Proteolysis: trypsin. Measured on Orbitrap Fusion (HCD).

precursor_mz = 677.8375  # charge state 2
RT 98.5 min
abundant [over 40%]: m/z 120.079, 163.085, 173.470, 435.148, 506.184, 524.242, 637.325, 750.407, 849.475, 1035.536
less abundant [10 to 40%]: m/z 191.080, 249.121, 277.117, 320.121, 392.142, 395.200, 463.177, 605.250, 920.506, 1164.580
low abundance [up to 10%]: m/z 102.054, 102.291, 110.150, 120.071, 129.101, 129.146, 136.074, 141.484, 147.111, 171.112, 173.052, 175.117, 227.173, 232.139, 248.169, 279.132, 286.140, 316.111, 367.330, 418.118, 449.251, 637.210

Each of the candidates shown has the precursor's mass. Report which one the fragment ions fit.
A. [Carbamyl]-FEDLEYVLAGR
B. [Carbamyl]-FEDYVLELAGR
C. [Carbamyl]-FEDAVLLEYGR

Best fit: C

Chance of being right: 0.90
Fragment annotation:
m/z 102.054: E immonium
m/z 120.079: F immonium
m/z 136.074: Y immonium
m/z 163.085: a1
m/z 171.112: internal AV
m/z 175.117: y1
m/z 191.080: b1
m/z 227.173: internal LL
m/z 232.139: y2
m/z 316.111: internal EDA
m/z 320.121: b2
m/z 395.200: y3
m/z 435.148: b3
m/z 506.184: b4
m/z 524.242: y4
m/z 605.250: b5
m/z 637.325: y5
m/z 750.407: y6
m/z 849.475: y7
m/z 920.506: y8
m/z 1035.536: y9
m/z 1164.580: y10